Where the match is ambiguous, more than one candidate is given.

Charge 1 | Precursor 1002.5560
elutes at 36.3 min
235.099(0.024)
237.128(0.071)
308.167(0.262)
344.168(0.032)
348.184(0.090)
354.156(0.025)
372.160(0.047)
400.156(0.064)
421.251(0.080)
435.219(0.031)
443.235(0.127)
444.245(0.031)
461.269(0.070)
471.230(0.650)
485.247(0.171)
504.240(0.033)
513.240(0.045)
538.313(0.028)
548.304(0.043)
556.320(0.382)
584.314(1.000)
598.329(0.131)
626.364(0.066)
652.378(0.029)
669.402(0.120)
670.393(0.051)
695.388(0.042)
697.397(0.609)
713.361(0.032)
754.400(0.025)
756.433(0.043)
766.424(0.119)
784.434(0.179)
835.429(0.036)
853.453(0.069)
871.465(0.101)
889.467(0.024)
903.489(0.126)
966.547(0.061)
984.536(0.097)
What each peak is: 695.388 (y6+), 766.424 (y7+), 903.489 (y8+), 237.128 (b2+), 308.167 (b3+), 471.230 (b4+), 584.314 (b5+), 697.397 (b6+), 784.434 (b7+), 871.465 (b8+), 853.453 (b8-H2O+), 443.235 (a4+), 556.320 (a5+), 669.402 (a6+), 756.433 (a7+), 984.536 (p-H2O+), 348.184 (int. AYI), 372.160 (int. HAY), 461.269 (int. AYII), 485.247 (int. HAYI), 444.245 (a4+ M+1)
Rank 1: VHAYIISSL
Est. probability: 99%
Modifications: none
Calculated mass: 1001.5546 Da
Precursor mass error: -5.8 ppm
Explained intensity: 84%
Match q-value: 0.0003
Measured neutral mass: 1001.549 Da
Order not shown by the fragments: none

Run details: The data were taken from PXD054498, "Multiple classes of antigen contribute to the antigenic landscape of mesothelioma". The sample was taken from Homo sapiens. Sample details: material: pleural effusion cells; clinical group: epithelioid malignant pleural mesothelioma; extract: HLA class I peptides (W6/32 immunoprecipitation). The peptides were measured without protease digestion. Acquisition was done on Bruker Daltonics timsTOF series.